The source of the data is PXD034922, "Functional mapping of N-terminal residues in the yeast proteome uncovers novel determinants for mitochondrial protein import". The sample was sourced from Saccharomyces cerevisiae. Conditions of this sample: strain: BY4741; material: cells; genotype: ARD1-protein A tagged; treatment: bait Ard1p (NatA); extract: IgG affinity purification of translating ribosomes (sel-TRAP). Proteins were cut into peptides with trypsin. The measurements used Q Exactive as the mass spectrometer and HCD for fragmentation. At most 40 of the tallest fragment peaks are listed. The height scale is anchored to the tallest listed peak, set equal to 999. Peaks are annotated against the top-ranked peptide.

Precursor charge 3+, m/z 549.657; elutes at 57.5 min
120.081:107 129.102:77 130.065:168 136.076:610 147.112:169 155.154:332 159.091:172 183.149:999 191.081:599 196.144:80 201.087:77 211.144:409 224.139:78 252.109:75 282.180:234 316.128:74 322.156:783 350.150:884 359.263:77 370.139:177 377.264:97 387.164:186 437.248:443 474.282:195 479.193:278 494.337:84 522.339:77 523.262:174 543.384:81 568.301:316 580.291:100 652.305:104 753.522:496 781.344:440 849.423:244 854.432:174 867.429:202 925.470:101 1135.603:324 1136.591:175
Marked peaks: y1 +K (147.112), y3 +VL (359.263), y5 +AI (543.384), y7 +PI (753.522), y7^2 (377.264), b2 +HN (252.109), b5 +SIA (523.262), b6 +E (652.305), b7 +E (781.344), y1-H2O (129.102)
Possible peptides:
- HNSIAEEIPIAIVLK, probability 0.99
Calculated monoisotopic mass: 1645.9403 Da
Intensity explained: 17%
Bond coverage: 8 of 14
Protein match: DNA-directed RNA polymerase III subunit RPC2 (RET1, P22276)
Protein positions: 244-258
Taxon: Saccharomyces cerevisiae
Neutral mass: 1645.949 Da